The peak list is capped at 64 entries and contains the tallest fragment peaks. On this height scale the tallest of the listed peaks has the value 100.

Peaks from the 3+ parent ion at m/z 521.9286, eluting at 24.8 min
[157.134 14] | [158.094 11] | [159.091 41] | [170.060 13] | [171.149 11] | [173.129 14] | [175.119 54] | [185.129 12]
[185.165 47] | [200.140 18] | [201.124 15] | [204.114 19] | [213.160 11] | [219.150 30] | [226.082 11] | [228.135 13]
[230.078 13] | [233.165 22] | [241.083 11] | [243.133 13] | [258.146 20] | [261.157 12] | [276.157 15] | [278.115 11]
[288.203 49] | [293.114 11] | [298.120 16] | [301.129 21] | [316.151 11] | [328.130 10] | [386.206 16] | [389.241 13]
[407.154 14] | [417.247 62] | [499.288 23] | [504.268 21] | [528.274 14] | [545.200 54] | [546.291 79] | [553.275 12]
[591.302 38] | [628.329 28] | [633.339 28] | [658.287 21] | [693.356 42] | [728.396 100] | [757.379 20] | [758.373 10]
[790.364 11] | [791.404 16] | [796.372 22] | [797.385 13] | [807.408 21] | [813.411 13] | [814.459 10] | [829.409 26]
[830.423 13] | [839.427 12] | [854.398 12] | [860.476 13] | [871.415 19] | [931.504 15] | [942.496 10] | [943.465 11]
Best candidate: KQELEENFEELR 99%
Mods: none
Molecular formula: C67H106N18O25
Monoisotopic mass: 1562.7577 Da
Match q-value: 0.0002
Measured neutral mass: 1562.764 Da
Order not fixed by the main ion series: K1-E3
Matched peaks: 158.094 [y(1)-NH3]; 175.119 [y(1)]; 288.203 [y(2)]; 386.206 [b(3)]; 417.247 [y(3)]; 499.288 [b(4)]; 528.274 [y(4)-H2O]; 546.291 [y(4)]; 628.329 [b(5)]; 693.356 [y(5)]; 757.379 [b(6)]; 790.364 [y(6)-NH3]; 807.408 [y(6)]; 854.398 [b(7)-NH3]; 871.415 [b(7)]

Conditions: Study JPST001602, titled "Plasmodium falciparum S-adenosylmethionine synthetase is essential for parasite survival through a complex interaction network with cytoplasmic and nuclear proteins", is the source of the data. Proteins were proteolysed with trypsin. The experiment used HCD for fragmentation.